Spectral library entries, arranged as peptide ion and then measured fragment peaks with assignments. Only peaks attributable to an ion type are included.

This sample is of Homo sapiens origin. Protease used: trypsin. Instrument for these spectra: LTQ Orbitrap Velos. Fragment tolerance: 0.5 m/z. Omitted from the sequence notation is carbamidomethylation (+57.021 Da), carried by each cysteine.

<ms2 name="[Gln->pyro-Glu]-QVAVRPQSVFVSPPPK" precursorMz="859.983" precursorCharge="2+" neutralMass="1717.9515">
<mz_array>323.3 341.3 381.4 420.4 438.4 439.4 507.4 509.4 525.3 526.3 537.4 538.4 624.6 755.2 762.6 771.6 772.6 831.6 931.7 948.6 949.7 1095.7 1096.7 1166.9 1182.8 1183.9 1194.8 1195.8 1253.9 1263.9 1281.9 1282.9 1378.9 1379.9 1476.0</mz_array>
<intensity_array>5 28 2 3 50 10 2 3 10 4 9 2 3 2 7 5 2 3 3 30 13 16 10 10 8 8 27 16 17 22 100 64 3 3 2</intensity_array>
<ann>"y3-H2O" "y3" "b4" "y4-H2O" "y4" "y4 isotope" "y5-H2O" "a5" "y5" "y5 isotope" "b5" "b5 isotope" "y6" "y14++" "b7" "y7" "y7 isotope" "b8-H2O" "b9-NH3" "b9" "b9 isotope" "b10" "b10 isotope" "a11" "y11" "y11 isotope" "b11" "b11 isotope" "a12" "b12-H2O" "b12" "b12 isotope" "b13" "b13 isotope" "b14"</ann>
</ms2>
Confidence: 0.99